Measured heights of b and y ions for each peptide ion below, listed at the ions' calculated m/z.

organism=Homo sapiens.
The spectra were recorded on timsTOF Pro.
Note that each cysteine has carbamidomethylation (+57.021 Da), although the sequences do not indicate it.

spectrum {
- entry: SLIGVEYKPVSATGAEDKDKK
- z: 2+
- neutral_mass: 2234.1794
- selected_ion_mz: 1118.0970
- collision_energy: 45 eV
          M/Z rel. int. (%)           Ion
-----------------------------------------
     275.2078           100            y2
     371.2289            33            b4
     390.2347            36            y3
     518.3297           100            y4
     633.3566            82            y5
     890.4578            17            y8
     991.5055            64            y9
    1636.8541            36           y15
}

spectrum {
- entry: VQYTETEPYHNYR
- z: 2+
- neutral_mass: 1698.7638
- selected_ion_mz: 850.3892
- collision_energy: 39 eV
          M/Z rel. int. (%)           Ion
-----------------------------------------
     228.1343            68            b2
     338.1823            65            y2
     391.1976            28            b3
     452.2252            61            y3
     492.2453            53            b4
     589.2841            53            y4
     621.2878            68            b5
     722.3356            11            b6
     752.3475            46            y5
     849.4002           100            y6
     851.3781            12            b7
     978.4428            59            y7
    1079.4905            64            y8
    1208.5331            46            y9
    1472.6440            23           y11
}

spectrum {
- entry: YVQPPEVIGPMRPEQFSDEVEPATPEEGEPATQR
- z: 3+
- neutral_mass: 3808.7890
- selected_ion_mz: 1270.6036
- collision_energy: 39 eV
          M/Z rel. int. (%)           Ion
-----------------------------------------
     303.1775            52            y2
     391.1976            45            b3
     488.2504            11            b4
     557.2622            70         y10^2
     572.3151            52            y5
     607.7860            15         y11^2
     691.8310            41         y13^2
     756.3522            65         y14^2
     758.3792            12            y7
     813.4141            11            b7
     887.4218            28            y8
     926.4982            26            b8
     927.9213            39         y17^2
    1100.5226            44         b19^2
    1113.5171            36           y10
    1214.5781            27         b21^2
    1285.6019            38           y12
    1298.6230           100         b23^2
    1300.0990            25         y23^2
    1349.1469            62         b24^2
    1382.6547            27           y13
    1442.6564            76         y26^2
    1511.6973            24           y14
}

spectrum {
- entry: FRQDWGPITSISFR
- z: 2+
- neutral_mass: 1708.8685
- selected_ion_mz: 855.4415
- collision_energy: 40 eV
          M/Z rel. int. (%)           Ion
-----------------------------------------
     304.1768            44            b2
     547.2623           100            b4
     710.3832            24            y6
     790.3631            20            b6
     920.5200            17            y8
     977.5414            34            y9
    1000.4999            19            b8
    1163.6207            60           y10
    1188.5796            30           b10
    1301.6637             9           b11
    1406.7063            31           y12
}

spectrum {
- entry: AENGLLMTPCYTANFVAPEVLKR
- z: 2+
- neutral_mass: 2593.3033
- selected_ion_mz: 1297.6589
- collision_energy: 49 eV
          M/Z rel. int. (%)           Ion
-----------------------------------------
     485.2354            82            b5
     515.3664            88            y4
     598.3195           100            b6
     729.3600            84            b7
     741.4617            57            y6
     812.4988            90            y7
     830.4077            61            b8
    1344.7634            76           y12
}

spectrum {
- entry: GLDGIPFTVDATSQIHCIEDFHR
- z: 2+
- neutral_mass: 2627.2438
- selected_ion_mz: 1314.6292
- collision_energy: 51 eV
          M/Z rel. int. (%)           Ion
-----------------------------------------
     312.1779            65            y2
     343.1612            48            b4
     459.2463            37            y3
     703.3158            53            y5
     801.4141           100            b8
     976.4305            37            y7
    1113.4894            69            y8
    1187.5942            39           b12
}

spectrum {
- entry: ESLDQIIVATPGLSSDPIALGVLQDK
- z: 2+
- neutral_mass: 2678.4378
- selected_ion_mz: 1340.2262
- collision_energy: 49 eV
          M/Z rel. int. (%)           Ion
-----------------------------------------
     659.3723            65            y6
     686.3356            22            b6
     772.4564            49            y7
     799.4196            20            b7
     843.4935            20            y8
     898.4880            25            b8
     969.5251            51            b9
    1053.6302            49           y10
    1070.5729            63           b10
    1342.7213            20           y13
    1609.8795           100           y16
}

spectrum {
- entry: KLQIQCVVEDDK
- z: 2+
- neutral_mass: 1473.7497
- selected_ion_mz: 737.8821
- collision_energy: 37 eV
          M/Z rel. int. (%)           Ion
-----------------------------------------
     242.1863            42            b2
     262.1397            63            y2
     370.2449            42            b3
     377.1667            75            y3
     483.3289            65            b4
     506.2093            84            y4
     605.2777           100            y5
     611.3875            62            b5
     704.3461            34            y6
     771.4182            37            b6
     864.3768            47            y7
     870.4866            11            b7
     969.5550            31            b8
     992.4354            34            y8
    1105.5194            61            y9
    1213.6245            36           b10
    1233.5780            35           y10
    1328.6515            10           b11
}

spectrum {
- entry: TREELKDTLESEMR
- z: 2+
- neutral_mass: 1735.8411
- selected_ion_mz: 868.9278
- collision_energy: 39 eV
          M/Z rel. int. (%)           Ion
-----------------------------------------
     516.2413            69            b4
     522.2341            48            y4
     629.3253            69            b5
     757.4203            41            b6
     865.4084           100            y7
     872.4472            16            b7
    1431.6962            57           b12
}

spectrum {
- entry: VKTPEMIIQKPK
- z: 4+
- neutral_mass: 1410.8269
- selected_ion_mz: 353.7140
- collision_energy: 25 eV
          M/Z rel. int. (%)           Ion
-----------------------------------------
     244.1656           100            y2
     329.2183            58            b3
     372.2605            28            y3
     500.3191            45            y4
     613.4032            42            y5
     726.4872             9            y6
}

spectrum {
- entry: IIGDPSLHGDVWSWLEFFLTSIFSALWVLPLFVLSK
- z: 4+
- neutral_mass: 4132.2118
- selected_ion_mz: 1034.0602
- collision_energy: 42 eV
          M/Z rel. int. (%)           Ion
-----------------------------------------
     446.2973            27            y4
     803.5026            23            y7
     867.0237           100         y15^2
    1015.6550            24            y9
    1290.6477            35           b12
}

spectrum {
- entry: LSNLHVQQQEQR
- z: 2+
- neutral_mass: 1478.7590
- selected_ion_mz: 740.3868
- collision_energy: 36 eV
          M/Z rel. int. (%)           Ion
-----------------------------------------
     565.3093            38            b5
     664.3777             9            b6
     688.3373            30            y5
     792.4363            37            b7
     816.3959           100            y6
     915.4643            40            y7
    1052.5232            28            y8
}

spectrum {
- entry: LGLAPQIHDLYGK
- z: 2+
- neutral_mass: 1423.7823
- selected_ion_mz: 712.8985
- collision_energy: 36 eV
          M/Z rel. int. (%)           Ion
-----------------------------------------
     367.1976            51            y3
     480.2816            40            y4
     693.4294            53            b7
     732.3675            93            y6
     845.4516            67            y7
    1070.5629            62            y9
    1221.6626           100           b11
}